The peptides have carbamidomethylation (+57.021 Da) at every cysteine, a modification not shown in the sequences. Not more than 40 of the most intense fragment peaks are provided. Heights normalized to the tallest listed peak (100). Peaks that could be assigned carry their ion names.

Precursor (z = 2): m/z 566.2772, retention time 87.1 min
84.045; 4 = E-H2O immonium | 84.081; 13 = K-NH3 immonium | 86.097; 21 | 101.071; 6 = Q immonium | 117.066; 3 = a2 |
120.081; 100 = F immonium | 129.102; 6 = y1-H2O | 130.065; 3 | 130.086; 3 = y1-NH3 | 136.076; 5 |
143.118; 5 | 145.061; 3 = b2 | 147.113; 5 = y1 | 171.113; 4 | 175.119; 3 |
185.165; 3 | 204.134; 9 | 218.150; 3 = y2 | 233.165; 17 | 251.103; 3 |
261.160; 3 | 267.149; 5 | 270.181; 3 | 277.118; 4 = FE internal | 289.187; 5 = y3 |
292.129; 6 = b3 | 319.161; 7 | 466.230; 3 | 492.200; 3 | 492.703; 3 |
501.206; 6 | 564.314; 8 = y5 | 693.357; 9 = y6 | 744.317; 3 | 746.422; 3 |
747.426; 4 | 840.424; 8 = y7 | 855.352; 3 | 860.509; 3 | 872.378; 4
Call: SGFFEFQAAK (confident)
Modifications: none | Cleavages seen: 7 of 9 | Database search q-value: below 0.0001 | Organism: Dicentrarchus labrax | Measured neutral mass: 1130.540 Da
Probable co-eluting peptide: FLQDYFDGK [z=2] - 204.134 is y2, 261.160 is b2, 319.161 is y3, 466.230 is y4, 744.317 is y6, 872.378 is y7

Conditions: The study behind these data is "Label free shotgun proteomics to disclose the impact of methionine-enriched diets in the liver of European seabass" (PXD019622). Sampled organism(s): Dicentrarchus labrax. Sample conditions: material: liver; time: 85 days of feeding. The digesting enzyme was trypsin. The peptides were measured on Q Exactive.